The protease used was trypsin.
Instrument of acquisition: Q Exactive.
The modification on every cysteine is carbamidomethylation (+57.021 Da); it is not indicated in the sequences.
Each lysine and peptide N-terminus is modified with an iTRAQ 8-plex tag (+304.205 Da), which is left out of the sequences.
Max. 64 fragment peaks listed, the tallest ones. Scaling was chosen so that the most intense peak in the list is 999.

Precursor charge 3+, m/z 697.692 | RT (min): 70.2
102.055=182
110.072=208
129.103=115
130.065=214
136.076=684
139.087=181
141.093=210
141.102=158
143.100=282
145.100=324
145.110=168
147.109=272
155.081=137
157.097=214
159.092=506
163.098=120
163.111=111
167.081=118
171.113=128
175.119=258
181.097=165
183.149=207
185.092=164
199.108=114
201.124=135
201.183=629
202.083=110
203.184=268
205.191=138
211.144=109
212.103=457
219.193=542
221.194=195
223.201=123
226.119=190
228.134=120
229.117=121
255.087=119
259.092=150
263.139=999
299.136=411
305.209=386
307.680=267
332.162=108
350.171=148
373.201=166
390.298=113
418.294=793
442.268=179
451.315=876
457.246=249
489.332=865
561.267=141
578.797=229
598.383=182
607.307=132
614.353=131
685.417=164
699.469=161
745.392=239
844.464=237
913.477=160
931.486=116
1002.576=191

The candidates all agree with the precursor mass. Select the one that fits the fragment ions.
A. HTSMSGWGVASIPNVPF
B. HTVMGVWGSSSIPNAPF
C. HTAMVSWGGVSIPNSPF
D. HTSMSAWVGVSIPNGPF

Answer: C, HTAMVSWGGVSIPNSPF. Matching b and y ions: 3 for A, 3 for B, 10 for C and 2 for D.

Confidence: secure, 99%
Fragment assignments:
263.139: y2+
350.171: y3+
561.267: y5+
442.268: b1+
614.353: b3+
307.680: b3++
745.392: b4+
373.201: b4++
844.464: b5+
931.486: b6+
332.162: y3-H2O+
913.477: b6-H2O+
457.246: b6-H2O++
578.797: b8-H2O++
607.307: b9-H2O++
299.136: internal PNS
110.072: imm. H
159.092: imm. W
305.209: cleaved tag